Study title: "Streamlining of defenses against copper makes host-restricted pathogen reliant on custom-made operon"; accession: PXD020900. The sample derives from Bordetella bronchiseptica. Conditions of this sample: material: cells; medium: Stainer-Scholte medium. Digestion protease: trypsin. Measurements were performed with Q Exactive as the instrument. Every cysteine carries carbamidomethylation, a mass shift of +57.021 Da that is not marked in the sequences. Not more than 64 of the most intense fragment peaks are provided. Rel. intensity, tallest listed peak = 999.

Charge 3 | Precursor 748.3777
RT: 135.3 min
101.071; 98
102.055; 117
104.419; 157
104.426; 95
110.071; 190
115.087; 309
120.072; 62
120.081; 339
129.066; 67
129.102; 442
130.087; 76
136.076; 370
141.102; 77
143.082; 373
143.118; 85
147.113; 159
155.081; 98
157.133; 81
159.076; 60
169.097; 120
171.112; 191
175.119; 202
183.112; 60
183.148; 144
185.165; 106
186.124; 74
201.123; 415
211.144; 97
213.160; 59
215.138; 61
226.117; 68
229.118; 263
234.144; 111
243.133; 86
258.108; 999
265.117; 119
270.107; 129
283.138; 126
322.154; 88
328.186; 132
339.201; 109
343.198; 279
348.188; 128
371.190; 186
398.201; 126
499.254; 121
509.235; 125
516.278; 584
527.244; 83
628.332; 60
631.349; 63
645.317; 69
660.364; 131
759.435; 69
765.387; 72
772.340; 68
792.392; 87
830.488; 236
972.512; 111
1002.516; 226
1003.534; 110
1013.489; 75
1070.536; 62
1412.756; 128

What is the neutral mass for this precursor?
Mass (neutral) 2242.111 Da, computed as (m/z − 1.00728) × 3.

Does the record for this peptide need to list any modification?
No, none.

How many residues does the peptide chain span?
It has 22 residues.

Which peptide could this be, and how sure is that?
AADIVASSPGDKEPLFEPANSK
Probability: 99%

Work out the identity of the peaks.
102.055 immonium E; 115.087 a2; 120.081 immonium F; 129.102 y1-H2O; 130.087 y1-NH3; 143.082 b2; 147.113 y1; 234.144 y2; 258.108 b3; 270.107 internal PGD; 283.138 internal PAN; 328.186 internal DIV; 343.198 a4; 348.188 y3; 371.190 b4; 398.201 internal PGDK; 499.254 y5-NH3; 516.278 y5; 527.244 internal PGDKE; 628.332 b7; 645.317 y6; 792.392 y7; 1002.516 y9

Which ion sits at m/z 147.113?
Assignment for m/z 147.113: y1, i.e. the last residue (K), charge 1+.

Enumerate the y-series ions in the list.
y1, y2, y3, y5, y6, y7 and y9.